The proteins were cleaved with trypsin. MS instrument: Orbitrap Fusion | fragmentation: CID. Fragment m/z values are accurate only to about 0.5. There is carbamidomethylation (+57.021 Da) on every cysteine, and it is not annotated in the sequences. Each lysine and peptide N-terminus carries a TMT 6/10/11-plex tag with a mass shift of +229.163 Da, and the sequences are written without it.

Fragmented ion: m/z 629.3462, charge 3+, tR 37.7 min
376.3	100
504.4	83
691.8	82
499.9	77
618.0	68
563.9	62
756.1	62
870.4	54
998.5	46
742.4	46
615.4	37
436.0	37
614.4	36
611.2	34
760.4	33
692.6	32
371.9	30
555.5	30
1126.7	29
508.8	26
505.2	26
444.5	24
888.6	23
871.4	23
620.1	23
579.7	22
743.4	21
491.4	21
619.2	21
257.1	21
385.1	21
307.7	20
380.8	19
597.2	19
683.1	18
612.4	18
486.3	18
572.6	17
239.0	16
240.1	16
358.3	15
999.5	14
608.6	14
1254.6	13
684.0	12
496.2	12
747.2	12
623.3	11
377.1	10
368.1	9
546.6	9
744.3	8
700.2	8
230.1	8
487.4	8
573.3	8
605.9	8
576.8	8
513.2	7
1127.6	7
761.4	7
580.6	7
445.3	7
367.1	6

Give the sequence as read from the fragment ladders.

The precursor is at m/z 629.3462, its charge is 3+, and its neutral mass is 1885.017 Da.

Here is the y series, read from the C-terminus and starting from water plus a proton (19.018):
y1 376.3: +357.3 = K(+229.16)
y2 504.4: +128.1 = Q
y4 760.4: +256.0 = possibly Q + Q
y5 888.6: +128.2 = Q
MH+ minus the last y ion: 997.4 = a gap (residues unknown)

b ladder from the N-terminus, baseline proton = 1.007:
b1 358.3: +357.3 = Q with the terminal +229.16
b2 486.3: +128.0 = Q
b4 742.4: +256.1 = possibly Q + Q
b5 870.4: +128.0 = Q
b6 998.5: +128.1 = Q
b7 1126.7: +128.2 = Q
b8 1254.6: +127.9 = Q
From the last b ion to the whole peptide (MH+, less water): 613.4 = a gap (residues unknown)

Joining the ladders at b 1254.6 and y 504.4: 128.0 = Q

That gives QQ<256.1>QQQQQQK; these steps do not settle the rest.

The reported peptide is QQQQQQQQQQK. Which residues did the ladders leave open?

QQ weighs 256.117, for the gap of 256.1.
Its calculated mass is 1885.017 Da, and the precursor gives 1885.017.

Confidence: 99%
Fragment annotation: 376.3 [y1 +K], 504.4 [y2 +Q], 760.4 [y4 +QQ], 380.8 [y4++], 888.6 [y5 +Q], 508.8 [y6++ +Q], 358.3 [b1 +Q], 486.3 [b2 +Q], 742.4 [b4 +QQ], 870.4 [b5 +Q], 436.0 [b5++], 998.5 [b6 +Q], 499.9 [b6++], 1126.7 [b7 +Q], 563.9 [b7++], 1254.6 [b8 +Q], 691.8 [b9++ +Q], 756.1 [b10++ +Q], 614.4 [b3 or y3-H2O], 377.1 [y1 isotope], 505.2 [y2 isotope], 761.4 [y4 isotope], 871.4 [b5 isotope], 999.5 [b6 isotope]